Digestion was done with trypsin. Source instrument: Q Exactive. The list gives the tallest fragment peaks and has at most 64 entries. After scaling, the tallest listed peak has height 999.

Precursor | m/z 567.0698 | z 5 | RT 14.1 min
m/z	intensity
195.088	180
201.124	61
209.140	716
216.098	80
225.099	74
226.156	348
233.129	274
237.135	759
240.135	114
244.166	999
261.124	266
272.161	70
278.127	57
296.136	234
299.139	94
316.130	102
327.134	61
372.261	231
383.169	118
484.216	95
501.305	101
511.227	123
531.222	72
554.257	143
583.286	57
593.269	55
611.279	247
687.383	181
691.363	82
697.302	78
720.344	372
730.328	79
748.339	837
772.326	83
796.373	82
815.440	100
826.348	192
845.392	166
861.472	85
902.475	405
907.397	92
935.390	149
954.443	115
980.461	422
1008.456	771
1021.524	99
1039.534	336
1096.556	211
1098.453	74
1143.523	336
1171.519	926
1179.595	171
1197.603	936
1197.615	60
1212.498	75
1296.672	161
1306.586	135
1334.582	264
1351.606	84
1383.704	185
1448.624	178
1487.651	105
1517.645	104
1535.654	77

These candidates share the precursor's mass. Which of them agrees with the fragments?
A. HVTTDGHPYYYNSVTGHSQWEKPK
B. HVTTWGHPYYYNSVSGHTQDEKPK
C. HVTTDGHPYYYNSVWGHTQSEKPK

HVTTDGHPYYYNSVTGHSQWEKPK, option A. b and y ions matched: 21 for A, 5 for B and 16 for C.

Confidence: confident, 99%
Annotated peaks:
internal-GH	195.088
internal-VT	201.124
a(2)	209.140
internal-SQ	216.098
internal-HS	225.099
y(2)-H2O	226.156
internal-PY-CO	233.129
b(2)	237.135
y(2)	244.166
internal-PY	261.124
internal-TGH-H2O	278.127
internal-TGH	296.136
internal-YY-CO	299.139
internal-WE	316.130
internal-YY	327.134
y(3)	372.261
internal-TGHS	383.169
y(4)	501.305
internal-SQWE	531.222
b(5)	554.257
a(6)	583.286
b(6)-H2O	593.269
b(6)	611.279
y(5)	687.383
a(7)	720.344
b(7)-H2O	730.328
b(7)	748.339
y(6)	815.440
b(8)	845.392
y(7)	902.475
a(9)	980.461
b(9)	1008.456
y(8)-H2O	1021.524
y(8)	1039.534
y(9)	1096.556
a(10)	1143.523
b(10)	1171.519
y(10)-H2O	1179.595
y(10)	1197.603
y(11)	1296.672
a(11)	1306.586
b(11)	1334.582
y(12)	1383.704
b(12)	1448.624
b(13)-H2O	1517.645
b(13)	1535.654